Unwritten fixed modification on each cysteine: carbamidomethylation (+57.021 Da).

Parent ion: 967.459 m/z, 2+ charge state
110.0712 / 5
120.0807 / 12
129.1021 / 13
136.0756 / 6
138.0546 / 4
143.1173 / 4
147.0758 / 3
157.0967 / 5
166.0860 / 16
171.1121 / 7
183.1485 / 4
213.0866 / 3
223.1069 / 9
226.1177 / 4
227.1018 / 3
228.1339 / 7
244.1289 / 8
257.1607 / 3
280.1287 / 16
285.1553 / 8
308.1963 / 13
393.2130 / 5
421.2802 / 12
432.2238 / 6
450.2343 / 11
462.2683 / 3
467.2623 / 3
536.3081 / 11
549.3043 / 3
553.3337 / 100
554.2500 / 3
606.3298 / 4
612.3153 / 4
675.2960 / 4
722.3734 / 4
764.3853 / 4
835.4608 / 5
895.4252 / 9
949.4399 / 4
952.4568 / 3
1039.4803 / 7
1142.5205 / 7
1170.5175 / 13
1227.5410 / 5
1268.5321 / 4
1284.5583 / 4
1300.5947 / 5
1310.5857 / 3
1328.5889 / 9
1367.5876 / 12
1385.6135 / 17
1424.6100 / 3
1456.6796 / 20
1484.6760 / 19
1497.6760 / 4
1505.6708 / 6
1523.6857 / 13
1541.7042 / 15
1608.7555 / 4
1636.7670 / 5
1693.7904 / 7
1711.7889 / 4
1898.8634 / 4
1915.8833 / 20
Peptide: VGSSSSSFRGSMGTGVGLGGF
How sure: very high, 99%
Elemental formula: C81H128N24O29S
Calculated mass: 1932.9000 Da
Bonds covered: 14 of 20
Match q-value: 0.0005
From protein: Keratin, type II cytoskeletal 8 (Krt8, P11679)
Observed mass: 1932.903 Da
Matched peaks:
- 1456.68: a16
- 1484.68: b16
- 1385.61: b15
- 166.09: y1
- 280.13: y3
- 1541.70: b17
- 1523.69: b17-H2O
- 1170.52: b12
- 129.10: a2
- 1367.59: b15-H2O
- 120.08: Imm-F
- 450.23: y5
- 1328.59: b14
- 223.11: y2
- 895.43: b9
- 285.16: internal GLGG
- 244.13: b3
- 1142.52: a12
- 1039.48: b11
- 171.11: internal GL
- 1693.79: b19-H2O
- 228.13: internal GLG
- 1227.54: b13
- 1636.77: b18-H2O
- 1300.59: a14
- 393.21: y4
- 157.10: b2
- 764.39: y9
- 1711.79: b19
- 226.12: b3-H2O
- 143.12: internal GL-CO
- 606.33: y7
- 952.46: b10
- 549.30: y6
- 1310.59: b14-H2O

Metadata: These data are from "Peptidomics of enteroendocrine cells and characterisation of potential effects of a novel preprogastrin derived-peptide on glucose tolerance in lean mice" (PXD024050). The sample derives from Mus musculus. Peptidomics of mouse enteroendocrine cells (FACS-purified NeuroD1/YFP-positive cells), gastrointestinal tissue and primary intestinal culture supernatants to identify novel gut-derived peptides. Designs include regional comparison along the gut, basal versus forskolin/IBMX/glucose-stimulated secretion, and lean versus high fat diet-fed mice. Selected candidate peptides were then tested in vivo for effects on glucose tolerance. Proteolytic digestion was not part of the sample preparation. What were the spectra measured on? Q Exactive.